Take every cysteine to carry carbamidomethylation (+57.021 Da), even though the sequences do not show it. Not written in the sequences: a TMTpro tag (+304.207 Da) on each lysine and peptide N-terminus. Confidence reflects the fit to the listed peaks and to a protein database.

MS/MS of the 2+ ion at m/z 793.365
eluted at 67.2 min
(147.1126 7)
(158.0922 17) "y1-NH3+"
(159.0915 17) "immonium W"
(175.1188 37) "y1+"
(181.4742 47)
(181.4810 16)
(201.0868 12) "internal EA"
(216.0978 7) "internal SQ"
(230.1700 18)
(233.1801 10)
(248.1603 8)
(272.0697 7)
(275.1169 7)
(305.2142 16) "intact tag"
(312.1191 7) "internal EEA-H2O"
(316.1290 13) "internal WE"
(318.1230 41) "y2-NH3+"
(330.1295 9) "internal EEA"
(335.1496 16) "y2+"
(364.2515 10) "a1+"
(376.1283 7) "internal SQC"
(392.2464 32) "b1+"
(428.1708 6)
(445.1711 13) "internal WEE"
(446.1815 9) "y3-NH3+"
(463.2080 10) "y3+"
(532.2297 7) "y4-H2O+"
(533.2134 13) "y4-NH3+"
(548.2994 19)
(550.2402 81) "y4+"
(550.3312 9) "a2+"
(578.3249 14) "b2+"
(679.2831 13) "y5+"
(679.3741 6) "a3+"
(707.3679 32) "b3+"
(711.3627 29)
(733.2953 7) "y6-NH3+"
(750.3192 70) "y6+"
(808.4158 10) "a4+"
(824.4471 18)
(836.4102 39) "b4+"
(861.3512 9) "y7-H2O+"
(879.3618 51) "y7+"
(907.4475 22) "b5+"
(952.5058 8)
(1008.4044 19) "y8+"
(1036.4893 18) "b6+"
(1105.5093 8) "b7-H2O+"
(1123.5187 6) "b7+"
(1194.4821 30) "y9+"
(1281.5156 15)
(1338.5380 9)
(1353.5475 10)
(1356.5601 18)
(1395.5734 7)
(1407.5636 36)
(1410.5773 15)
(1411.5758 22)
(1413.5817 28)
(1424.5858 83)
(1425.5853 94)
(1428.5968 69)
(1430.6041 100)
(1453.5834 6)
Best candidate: SWEEAESQCR
Est. probability: 0.99
Other candidates: -
Theoretical neutral mass: 1584.7163 Da
Matched intensity: 51%
Cleavages seen: 9 of 9
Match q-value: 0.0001
From protein: Brevican core protein (Bcan, Q61361)
Residues: 684-693
Stretches of unproven order: none

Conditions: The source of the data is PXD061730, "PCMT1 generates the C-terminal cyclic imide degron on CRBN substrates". The study covers Homo sapiens and Mus musculus. Sample details: run type: fraction series; material: hippocampus; tmt channels: wild type and Crbn knockout mice (4 each); fraction: 7. Enzyme used for proteolysis: trypsin. The mass spectrometer used was Orbitrap Eclipse, with HCD as the fragmentation method.